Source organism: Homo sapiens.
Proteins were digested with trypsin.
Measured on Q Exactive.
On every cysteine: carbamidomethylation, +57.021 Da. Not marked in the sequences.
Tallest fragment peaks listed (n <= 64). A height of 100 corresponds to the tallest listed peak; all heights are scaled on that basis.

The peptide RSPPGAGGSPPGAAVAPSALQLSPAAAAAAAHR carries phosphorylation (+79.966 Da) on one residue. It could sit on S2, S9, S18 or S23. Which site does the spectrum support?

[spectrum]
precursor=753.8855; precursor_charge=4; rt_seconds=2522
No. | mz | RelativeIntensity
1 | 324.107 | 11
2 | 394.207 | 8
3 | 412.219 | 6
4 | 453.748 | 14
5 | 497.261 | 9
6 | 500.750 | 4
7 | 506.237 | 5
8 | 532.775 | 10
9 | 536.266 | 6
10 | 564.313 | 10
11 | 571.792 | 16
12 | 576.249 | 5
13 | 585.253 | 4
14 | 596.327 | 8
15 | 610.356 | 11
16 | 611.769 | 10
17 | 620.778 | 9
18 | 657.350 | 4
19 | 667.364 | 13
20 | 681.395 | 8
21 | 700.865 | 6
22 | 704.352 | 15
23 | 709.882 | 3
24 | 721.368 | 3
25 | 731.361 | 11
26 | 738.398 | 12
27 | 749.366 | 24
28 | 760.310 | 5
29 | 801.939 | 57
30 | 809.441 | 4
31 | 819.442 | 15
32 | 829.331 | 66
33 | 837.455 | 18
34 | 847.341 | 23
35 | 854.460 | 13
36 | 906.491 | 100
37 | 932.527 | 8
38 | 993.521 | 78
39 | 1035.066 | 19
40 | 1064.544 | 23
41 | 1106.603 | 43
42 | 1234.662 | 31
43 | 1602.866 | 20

The site that agrees with b2+ at 324.107 and b8+ at 760.310 is S2 and not S9. Fits S2, not S18: y17++ at 801.939, b9+ at 847.341 and y17+ at 1602.866. Evidence: y17++ at 801.939, y11+ at 993.521 and y12+ at 1106.603. Fits S2. Does not fit S23. The site is S2, and the peptide is written RS(ph)PPGAGGSPPGAAVAPSALQLSPAAAAAAAHR.

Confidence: very strong
Fragment annotation:
- 324.107: b2+
- 394.207: internal PPGAA
- 412.219: y13+++
- 453.748: y10++
- 497.261: y11++
- 500.750: b12-H3PO4++
- 536.266: b13-H3PO4++
- 571.792: b14-H3PO4++
- 576.249: b13-H2O++
- 585.253: b13++
- 596.327: y6+
- 610.356: internal PSALQL
- 611.769: b14-H2O++
- 620.778: b14++
- 667.364: y7+
- 721.368: y8-NH3+
- 738.398: y8+
- 749.366: b9-H3PO4+
- 760.310: b8+
- 801.939: y17++
- 809.441: y9+
- 829.331: b9-H2O+
- 837.455: y18++
- 847.341: b9+
- 906.491: y10+
- 993.521: y11+
- 1035.066: y23++
- 1106.603: y12+
- 1234.662: y13+
- 1602.866: y17+